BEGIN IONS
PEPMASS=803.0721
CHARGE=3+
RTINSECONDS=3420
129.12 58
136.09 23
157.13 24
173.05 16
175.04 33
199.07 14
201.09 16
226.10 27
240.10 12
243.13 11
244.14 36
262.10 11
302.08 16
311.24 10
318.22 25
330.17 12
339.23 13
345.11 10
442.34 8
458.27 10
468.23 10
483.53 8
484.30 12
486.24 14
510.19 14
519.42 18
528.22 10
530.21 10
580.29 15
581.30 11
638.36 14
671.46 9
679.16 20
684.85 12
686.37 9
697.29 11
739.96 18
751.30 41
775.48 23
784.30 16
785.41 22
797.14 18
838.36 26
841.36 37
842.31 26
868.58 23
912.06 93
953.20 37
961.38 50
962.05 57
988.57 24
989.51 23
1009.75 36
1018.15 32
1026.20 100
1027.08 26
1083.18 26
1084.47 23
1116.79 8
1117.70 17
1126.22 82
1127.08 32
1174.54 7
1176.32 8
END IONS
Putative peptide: GVSLEVSQEARNWLAEKGYDR [secure, 99%]
Modified residues: none
Elemental formula: C104H163N31O35
Precursor error: +0.7 ppm
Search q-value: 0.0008
Precursor neutral mass: 2406.194 Da
Marked peaks:
129.12,a2
136.09,immonium Y
157.13,b2
175.04,y1
226.10,b3-H2O
244.14,b3
339.23,b4-H2O
458.27,a5
468.23,b5-H2O
486.24,b5
510.19,y4
638.36,y5
739.96,y12^2+
751.30,y19^3+
784.30,y20^3+
785.41,b14^2+
797.14,precursor-H2O^3+
838.36,y7
868.58,y14^2+
912.06,y15^2+
961.38,y16^2+
1026.20,y17^2+
1126.22,y19^2+

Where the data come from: Proteins were proteolysed with trypsin. These are HCD spectra acquired on Orbitrap Fusion. Fragment masses are of low resolution, good to about 0.5 m/z.